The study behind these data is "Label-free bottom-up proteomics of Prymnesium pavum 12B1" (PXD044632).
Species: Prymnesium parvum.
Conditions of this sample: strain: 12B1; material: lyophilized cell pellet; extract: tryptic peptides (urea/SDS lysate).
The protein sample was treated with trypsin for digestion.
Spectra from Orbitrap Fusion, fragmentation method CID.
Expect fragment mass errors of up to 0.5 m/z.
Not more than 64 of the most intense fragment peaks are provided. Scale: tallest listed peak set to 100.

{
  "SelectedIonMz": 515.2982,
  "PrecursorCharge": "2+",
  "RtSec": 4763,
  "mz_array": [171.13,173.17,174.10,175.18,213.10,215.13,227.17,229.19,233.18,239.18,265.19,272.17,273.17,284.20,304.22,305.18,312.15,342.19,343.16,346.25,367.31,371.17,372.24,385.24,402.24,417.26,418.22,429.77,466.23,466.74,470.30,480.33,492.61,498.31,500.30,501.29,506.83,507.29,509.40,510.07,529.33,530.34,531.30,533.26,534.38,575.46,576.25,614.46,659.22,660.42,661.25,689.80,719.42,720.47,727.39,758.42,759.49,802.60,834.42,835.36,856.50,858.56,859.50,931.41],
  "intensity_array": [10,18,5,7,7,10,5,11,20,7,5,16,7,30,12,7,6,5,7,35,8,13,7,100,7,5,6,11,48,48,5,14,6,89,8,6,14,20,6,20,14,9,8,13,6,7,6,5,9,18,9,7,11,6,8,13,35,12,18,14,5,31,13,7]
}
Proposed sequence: TAVVELLER
Confidence: strong, 90%
Alternatives: n/a
Modified residues: none
Calculated monoisotopic mass: 1028.5866 Da
Precursor mass error: -4.6 ppm
Cleavages seen: 7 of 8
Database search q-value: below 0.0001
Protein: Plant heme peroxidase family profile domain-containing protein (AB1Y20_009049, A0AB34K399)
Location: 459-467
Protein's organism: Prymnesium parvum
Neutral mass: 1028.582 Da
Residues whose order the peaks leave open: T1-A2
Identified fragments: y1 (175.18); y2 (304.22); y3 (417.26); y5 (659.22); y6 (758.42); b2 (173.17); b3 (272.17); b4 (371.17); b5 (500.30)